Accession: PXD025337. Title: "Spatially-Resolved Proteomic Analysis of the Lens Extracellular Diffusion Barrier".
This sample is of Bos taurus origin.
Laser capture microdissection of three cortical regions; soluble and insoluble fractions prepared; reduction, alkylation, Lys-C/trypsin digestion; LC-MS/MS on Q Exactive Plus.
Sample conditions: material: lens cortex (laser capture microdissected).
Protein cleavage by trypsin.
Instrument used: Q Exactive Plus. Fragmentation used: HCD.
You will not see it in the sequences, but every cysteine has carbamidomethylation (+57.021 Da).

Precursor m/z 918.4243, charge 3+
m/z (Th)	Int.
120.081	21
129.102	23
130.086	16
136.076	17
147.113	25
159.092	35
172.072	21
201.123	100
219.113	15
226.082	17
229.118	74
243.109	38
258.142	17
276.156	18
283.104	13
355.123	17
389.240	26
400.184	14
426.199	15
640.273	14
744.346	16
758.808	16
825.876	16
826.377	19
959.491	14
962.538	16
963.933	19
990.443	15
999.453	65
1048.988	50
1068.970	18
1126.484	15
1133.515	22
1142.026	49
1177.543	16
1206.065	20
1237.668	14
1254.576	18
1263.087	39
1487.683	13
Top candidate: VENGAWVAFEYPDFQGQQFILEK with a calcium ion in place of two protons (+37.947 Da); the site is not settled
Posterior probability: 0.90
Competing matches: none in contention
Taxon: Bos taurus; Neutral mass: 2752.251 Da
What each peak is:
201.123: a2
229.118: b2
999.453: y16 2+
1048.988: y17 2+
1142.026: y18 2+
1263.087: y21 2+
243.109: NGA internal
159.092: immonium W
389.240: y3
147.113: y1
129.102: y1-H2O
1133.515: y18-NH3 2+
172.072: NG internal
120.081: immonium F
1206.065: y20 2+
963.933: y15 2+
826.377: y13 2+ M+1
1254.576: y21-NH3 2+
276.156: y2
258.142: y2-H2O
136.076: immonium Y
130.086: y1-NH3
825.876: y13 2+
962.538: y8
744.346: y12 2+
1177.543: y19 2+
990.443: y16-H2O 2+
219.113: AF internal
640.273: b6-NH3
1237.668: y10
400.184: b4
1487.683: y12